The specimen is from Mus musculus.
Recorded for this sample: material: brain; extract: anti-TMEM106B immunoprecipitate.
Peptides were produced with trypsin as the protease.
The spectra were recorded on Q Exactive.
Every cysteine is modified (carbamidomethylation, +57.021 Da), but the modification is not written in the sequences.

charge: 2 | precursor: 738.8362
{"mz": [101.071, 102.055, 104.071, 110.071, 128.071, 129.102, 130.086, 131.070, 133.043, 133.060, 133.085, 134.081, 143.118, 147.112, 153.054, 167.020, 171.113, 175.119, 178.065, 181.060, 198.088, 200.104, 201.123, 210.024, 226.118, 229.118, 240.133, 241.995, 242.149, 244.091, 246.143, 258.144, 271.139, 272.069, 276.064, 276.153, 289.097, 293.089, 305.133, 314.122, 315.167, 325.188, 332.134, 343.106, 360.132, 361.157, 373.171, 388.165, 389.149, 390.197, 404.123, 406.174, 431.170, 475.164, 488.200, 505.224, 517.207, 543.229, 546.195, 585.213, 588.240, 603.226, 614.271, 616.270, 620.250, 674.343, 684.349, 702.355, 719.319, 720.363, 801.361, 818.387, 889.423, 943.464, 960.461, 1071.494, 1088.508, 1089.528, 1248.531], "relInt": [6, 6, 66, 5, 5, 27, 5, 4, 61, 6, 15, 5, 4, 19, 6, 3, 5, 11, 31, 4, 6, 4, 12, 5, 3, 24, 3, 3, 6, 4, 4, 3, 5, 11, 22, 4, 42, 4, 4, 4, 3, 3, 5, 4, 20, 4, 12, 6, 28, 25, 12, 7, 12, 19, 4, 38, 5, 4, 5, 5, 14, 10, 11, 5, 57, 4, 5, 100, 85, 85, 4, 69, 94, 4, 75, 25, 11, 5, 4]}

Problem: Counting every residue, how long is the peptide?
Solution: A total of 13 residues.

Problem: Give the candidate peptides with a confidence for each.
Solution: LDCQAAVVDDNEK
Confidence: confident

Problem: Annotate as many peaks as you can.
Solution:
m/z 101.07: Imm-Q
m/z 102.06: Imm-E
m/z 129.10: y1-H2O
m/z 130.09: y1-NH3
m/z 133.04: Imm-C(cam)
m/z 143.12: internal-AV-CO
m/z 147.11: y1
m/z 171.11: internal-AV
m/z 200.10: internal-QA
m/z 201.12: a2
m/z 229.12: b2
m/z 242.15: internal-AAV
m/z 244.09: internal-NE
m/z 258.14: y2-H2O
m/z 271.14: internal-QAA
m/z 276.06: internal-DC
m/z 276.15: y2
m/z 289.10: internal-CQ
m/z 360.13: internal-CQA
m/z 361.16: a3
m/z 373.17: y3-NH3
m/z 389.15: b3
m/z 390.20: y3
m/z 404.12: internal-DCQ
m/z 431.17: internal-CQAA
m/z 488.20: y4-NH3
m/z 505.22: y4
m/z 517.21: b4
m/z 588.24: b5
m/z 603.23: y5-NH3
m/z 616.27: y11-NH3(2+)
m/z 620.25: y5
m/z 719.32: y6
m/z 801.36: y7-NH3
m/z 818.39: y7
m/z 889.42: y8
m/z 960.46: y9
m/z 1071.49: y10-NH3
m/z 1088.51: y10

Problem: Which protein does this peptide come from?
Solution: Nuclear receptor-interacting protein 3 (Nrip3, Q9JJR9), residues 179 to 191.

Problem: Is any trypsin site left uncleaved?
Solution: Missed cleavages: none.

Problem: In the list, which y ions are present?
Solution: y1, y2, y3, y4, y5, y6, y7, y8, y9 and y10.

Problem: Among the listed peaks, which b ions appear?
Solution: b2, b3, b4 and b5.